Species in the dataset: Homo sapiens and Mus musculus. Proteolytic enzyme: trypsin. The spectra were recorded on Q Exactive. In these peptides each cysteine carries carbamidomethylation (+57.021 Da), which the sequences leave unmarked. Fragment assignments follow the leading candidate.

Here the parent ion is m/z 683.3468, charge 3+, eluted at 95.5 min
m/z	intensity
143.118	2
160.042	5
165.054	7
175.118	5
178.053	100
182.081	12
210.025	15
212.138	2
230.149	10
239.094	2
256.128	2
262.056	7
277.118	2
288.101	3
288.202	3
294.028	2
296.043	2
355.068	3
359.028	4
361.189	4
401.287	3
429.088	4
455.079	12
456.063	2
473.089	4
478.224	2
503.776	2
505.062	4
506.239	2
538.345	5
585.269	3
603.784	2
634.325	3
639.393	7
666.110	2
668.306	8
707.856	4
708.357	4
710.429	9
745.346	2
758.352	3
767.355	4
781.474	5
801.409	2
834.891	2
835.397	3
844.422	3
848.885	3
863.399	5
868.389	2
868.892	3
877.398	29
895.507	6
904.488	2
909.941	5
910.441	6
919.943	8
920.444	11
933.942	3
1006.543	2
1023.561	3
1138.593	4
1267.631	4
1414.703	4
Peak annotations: 175.118 [y1], 288.202 [y2], 401.287 [y3], 538.345 [y4], 639.393 [y5], 710.429 [y6], 781.474 [y7], 895.507 [y8], 1023.561 [y9], 1138.593 [y10], 1267.631 [y11], 1414.703 [y12], 707.856 [y12²⁺], 844.422 [y15²⁺], 909.941 [y16²⁺], 230.149 [b2], 361.189 [b3], 634.325 [b6], 1006.543 [y9-NH3], 503.776 [y9-NH3²⁺], 212.138 [b2-H2O], 708.357 [y12²⁺ 13C], 910.441 [y16²⁺ 13C]
Candidates, best first:
#1 TKMSSVFEDQNAATHLIR (confidence 99%)
Mods: none
Mass error: +1.4 ppm
Protein: [Pyruvate dehydrogenase [acetyl-transferring]]-phosphatase 1, mitochondrial (PDP1, Q9P0J1)
Organism: Homo sapiens
Observed mass: 2047.019 Da
Residues the ladder does not order: T1-K2, S4-V6